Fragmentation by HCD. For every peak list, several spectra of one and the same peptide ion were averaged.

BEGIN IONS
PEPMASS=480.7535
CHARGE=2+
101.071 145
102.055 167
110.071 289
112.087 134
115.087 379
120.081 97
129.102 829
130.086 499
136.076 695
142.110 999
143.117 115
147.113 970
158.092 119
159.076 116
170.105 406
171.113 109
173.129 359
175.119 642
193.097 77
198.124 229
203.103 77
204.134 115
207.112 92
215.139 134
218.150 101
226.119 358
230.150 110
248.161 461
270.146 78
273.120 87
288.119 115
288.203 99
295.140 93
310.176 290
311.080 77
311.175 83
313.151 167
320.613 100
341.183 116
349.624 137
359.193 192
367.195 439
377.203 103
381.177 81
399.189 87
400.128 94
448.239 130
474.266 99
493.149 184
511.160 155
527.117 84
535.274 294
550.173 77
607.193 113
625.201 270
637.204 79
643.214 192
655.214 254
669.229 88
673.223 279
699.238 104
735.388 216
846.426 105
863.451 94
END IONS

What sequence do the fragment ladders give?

From precursor m/z 480.7535 and charge 2+, the neutral mass comes to 959.492 Da.

In the y series, reading runs from the C-terminus and begins at water plus a proton (19.018):
y1 147.113: +128.095 = K
y2 248.161: +101.048 = T
y3 377.203: +129.042 = E
y4 448.239: +71.036 = A
y5 535.274: +87.035 = S
y7 735.388: +200.114 = a mass that would fit L/I + S, or T + V
y8 863.451: +128.063 = Q
Delta (MH+ - last y): 97.05 = P

Here is the b series, read from the N-terminus and starting from a proton (1.007):
b2 226.119: +225.112 = a mass that would fit P + Q
b3 313.151: +87.032 = S

Given the precursor mass, the b ion at 313.151 and the y ion at 535.274 break bonds that are 113.08 apart: L/I

Result: PQSISAETK, 959.492 Da (calculated). The masses do not tell L from I, so that choice is not read from the ladders.

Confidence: confident, 99%
Interpreted peaks:
- 147.113: y1
- 248.161: y2
- 377.203: y3
- 448.239: y4
- 535.274: y5
- 735.388: y7
- 863.451: y8
- 226.119: b2
- 313.151: b3
- 129.102: y1-H2O
- 130.086: y1-NH3
- 230.150: y2-H2O
- 359.193: y3-H2O
- 846.426: y8-NH3
- 295.140: b3-H2O
- 198.124: a2
- 288.119: internal-SAE
- 101.071: Imm-Q
- 102.055: Imm-E